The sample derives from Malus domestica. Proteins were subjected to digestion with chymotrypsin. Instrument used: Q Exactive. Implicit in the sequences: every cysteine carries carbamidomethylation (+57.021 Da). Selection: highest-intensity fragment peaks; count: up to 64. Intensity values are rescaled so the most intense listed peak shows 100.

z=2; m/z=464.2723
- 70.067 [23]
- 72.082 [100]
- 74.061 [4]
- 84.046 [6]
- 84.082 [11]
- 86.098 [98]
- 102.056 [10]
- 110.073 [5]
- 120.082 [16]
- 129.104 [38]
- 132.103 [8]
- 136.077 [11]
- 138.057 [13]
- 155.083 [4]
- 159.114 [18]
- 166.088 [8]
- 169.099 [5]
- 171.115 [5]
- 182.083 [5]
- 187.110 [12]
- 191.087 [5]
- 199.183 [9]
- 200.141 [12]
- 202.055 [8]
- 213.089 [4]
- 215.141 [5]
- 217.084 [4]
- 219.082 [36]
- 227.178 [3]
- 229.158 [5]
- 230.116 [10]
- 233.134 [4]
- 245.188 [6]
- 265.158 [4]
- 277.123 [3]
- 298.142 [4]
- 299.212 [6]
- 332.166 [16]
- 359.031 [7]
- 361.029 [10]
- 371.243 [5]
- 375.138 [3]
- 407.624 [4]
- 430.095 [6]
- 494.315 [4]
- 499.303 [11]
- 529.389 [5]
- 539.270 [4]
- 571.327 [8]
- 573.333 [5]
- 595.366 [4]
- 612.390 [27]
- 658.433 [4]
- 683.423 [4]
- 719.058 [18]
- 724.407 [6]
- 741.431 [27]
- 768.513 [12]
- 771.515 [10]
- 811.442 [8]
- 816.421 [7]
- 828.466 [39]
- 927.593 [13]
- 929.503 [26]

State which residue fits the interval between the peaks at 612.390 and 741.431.
That is a gap of 129.041, so it matches glutamate (E) (residue mass 129.043).

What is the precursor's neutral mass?
926.530 Da; that is (m/z − 1.00728) times 2.

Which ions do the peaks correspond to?
230.116 y2 | 499.303 y4 | 612.390 y5 | 741.431 y6 | 828.466 y7 | 187.110 b2 | 213.089 y2-NH3 | 595.366 y5-NH3 | 724.407 y6-NH3 | 811.442 y7-NH3 | 169.099 b2-H2O | 298.142 b3-H2O | 159.114 a2 | 217.084 int. SE | 70.067 imm(P) | 72.082 imm(V) | 84.046 imm(E-H2O) | 86.098 imm(L/I) | 102.056 imm(E)

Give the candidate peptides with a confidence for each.
- VSEIRLPN, 0.99